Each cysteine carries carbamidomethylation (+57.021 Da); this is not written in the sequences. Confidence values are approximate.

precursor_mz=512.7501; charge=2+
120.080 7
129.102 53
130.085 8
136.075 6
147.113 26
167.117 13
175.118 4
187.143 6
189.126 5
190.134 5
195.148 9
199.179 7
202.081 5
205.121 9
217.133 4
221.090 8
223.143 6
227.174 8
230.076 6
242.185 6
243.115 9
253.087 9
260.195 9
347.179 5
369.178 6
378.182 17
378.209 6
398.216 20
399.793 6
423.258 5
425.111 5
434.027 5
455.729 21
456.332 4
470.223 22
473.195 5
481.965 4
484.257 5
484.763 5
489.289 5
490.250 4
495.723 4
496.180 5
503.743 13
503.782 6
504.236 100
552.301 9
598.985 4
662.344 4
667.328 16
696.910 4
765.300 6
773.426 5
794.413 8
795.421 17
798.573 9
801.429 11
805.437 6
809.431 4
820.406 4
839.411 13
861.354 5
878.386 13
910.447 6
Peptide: NDKDEYLK 99%
Modified residues: none | Molecular formula: C44H69N11O17 | Mass error: -1.6 ppm | Matched intensity: 55% | Order not shown by the fragments: none
Peak labels: 147.113: y1, 260.195: y2, 423.258: y3, 552.301: y4, 667.328: y5, 795.421: y6, 398.216: y6++, 910.447: y7, 455.729: y7++, 230.076: b2, 473.195: b4, 765.300: b6, 878.386: b7, 129.102: y1-H2O, 130.085: y1-NH3, 242.185: y2-H2O, 861.354: b7-NH3, 202.081: a2, 503.743: precursor-H2O++, 504.236: precursor-NH3++, 136.075: imm. Y

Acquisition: Conditions of this sample: run type: standard. Frag. method: HCD. Source: synthetic peptides.